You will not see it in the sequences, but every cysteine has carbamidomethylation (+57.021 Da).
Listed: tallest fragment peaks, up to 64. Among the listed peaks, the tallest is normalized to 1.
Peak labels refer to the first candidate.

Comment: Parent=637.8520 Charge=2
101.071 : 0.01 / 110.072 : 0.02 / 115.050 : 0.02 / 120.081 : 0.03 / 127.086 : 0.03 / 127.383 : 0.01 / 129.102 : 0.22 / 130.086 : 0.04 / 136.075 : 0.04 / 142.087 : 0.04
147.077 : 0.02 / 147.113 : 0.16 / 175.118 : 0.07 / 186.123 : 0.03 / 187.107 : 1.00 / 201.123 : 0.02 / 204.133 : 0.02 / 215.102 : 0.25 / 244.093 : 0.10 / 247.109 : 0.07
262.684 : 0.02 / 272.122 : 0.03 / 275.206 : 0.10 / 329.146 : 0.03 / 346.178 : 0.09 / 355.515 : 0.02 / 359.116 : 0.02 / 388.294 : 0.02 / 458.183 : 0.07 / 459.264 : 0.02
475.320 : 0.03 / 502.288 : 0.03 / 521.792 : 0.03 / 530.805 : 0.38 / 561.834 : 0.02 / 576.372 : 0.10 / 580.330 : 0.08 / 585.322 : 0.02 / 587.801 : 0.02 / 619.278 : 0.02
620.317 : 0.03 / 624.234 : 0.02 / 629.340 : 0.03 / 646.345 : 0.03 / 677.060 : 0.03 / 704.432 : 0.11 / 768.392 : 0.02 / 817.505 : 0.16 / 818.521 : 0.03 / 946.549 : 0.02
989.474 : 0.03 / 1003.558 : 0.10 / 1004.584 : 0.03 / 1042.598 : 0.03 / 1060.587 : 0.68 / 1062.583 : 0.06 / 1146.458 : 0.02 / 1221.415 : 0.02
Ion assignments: 147.113 y1 +K, 275.206 y2 +K, 388.294 y3 +I, 475.320 y4 +S, 576.372 y5 +T, 704.432 y6 +Q, 817.505 y7 +L, 946.549 y8 +E, 1003.558 y9 +G, 502.288 y9^2, 1060.587 y10 +G, 530.805 y10^2, 580.330 y11^2 +V, 215.102 b2 +DV, 272.122 b3 +G, 329.146 b4 +G, 458.183 b5 +E, 129.102 y1-H2O, 130.086 y1-NH3, 1042.598 y10-H2O, 521.792 y10-H2O^2, 187.107 a2, 629.340 prec-NH3^2, 115.050 GG internal, 201.123 SI internal, 244.093 GGE internal, 101.071 Q immonium
Suggested sequence: DVGGELQTSIKK, 99%
Chemical formula: C54H95N15O20
Theoretical neutral mass: 1273.6878 Da
Precursor error: +1.3 ppm
Share of listed intensity explained: 80%
Taxon: Bacillus subtilis
Observed mass: 1273.689 Da
Order taken from the database: none

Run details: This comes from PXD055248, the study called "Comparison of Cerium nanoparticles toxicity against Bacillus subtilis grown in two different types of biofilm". Derived from Bacillus subtilis. Recorded for this sample: strain: NCIB3610. Proteolysis: trypsin. The spectra were recorded on Q Exactive.